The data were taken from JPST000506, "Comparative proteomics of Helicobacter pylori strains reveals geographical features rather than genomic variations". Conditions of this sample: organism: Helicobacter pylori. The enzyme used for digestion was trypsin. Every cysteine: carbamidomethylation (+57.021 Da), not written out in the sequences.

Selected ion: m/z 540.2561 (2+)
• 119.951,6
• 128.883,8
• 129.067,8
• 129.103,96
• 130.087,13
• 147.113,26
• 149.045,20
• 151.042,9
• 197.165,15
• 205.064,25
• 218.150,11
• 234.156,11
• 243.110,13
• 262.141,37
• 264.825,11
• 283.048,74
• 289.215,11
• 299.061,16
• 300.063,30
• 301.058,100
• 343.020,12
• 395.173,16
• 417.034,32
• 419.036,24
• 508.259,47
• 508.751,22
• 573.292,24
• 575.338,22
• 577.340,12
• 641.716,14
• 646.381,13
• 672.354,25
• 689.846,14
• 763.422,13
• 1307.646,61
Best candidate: M(+15.99)GDNASLIDK (confident, 99%)
PTMs: oxidation on M1; Molecular formula: C43H74N12O18S; Calculated monoisotopic mass: 1078.4965 Da; Bonds covered: 5 of 9; Species: Helicobacter pylori; Neutral mass: 1078.498 Da; Order taken from the database: M1-G2, D3-N4, S6-I8
Marked peaks: 129.103 = y(1)-H2O, 508.259 = precursor-CH4SO(2+), 262.141 = y(2), 147.113 = y(1), 205.064 = b(2), 575.338 = y(5), 646.381 = y(6), 130.087 = y(1)-NH3